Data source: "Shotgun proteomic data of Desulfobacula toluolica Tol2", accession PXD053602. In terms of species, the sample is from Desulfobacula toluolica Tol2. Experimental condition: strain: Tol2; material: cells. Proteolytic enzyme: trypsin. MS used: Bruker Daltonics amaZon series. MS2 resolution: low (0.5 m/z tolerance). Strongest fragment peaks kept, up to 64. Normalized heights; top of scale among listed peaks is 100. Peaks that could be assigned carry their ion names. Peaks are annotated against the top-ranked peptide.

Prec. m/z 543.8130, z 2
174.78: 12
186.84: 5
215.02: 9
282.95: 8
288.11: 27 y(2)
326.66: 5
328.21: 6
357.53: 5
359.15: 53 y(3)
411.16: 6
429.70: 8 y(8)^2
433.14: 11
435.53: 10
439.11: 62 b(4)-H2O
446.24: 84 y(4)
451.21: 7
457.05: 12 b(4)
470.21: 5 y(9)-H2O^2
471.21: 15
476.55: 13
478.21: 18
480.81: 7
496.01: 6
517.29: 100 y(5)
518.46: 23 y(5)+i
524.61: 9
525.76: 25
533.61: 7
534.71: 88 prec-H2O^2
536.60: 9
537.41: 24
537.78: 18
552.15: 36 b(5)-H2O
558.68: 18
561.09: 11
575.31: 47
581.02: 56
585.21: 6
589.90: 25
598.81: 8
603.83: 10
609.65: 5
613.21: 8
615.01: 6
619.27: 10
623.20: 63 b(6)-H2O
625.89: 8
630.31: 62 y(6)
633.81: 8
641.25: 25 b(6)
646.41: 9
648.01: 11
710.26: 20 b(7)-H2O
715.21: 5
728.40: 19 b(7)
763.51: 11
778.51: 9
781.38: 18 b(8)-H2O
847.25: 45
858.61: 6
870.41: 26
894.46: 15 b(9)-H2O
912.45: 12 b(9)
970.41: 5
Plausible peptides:
1. EVEVLASALR: 0.99
Modifications: none; Monoisotopic mass: 1085.6081 Da; Share of listed intensity explained: 56%; Cleavages seen: 7 of 9; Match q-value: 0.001; Measured neutral mass: 1085.611 Da; Residues the ladder does not order: E1-V2, E3-V4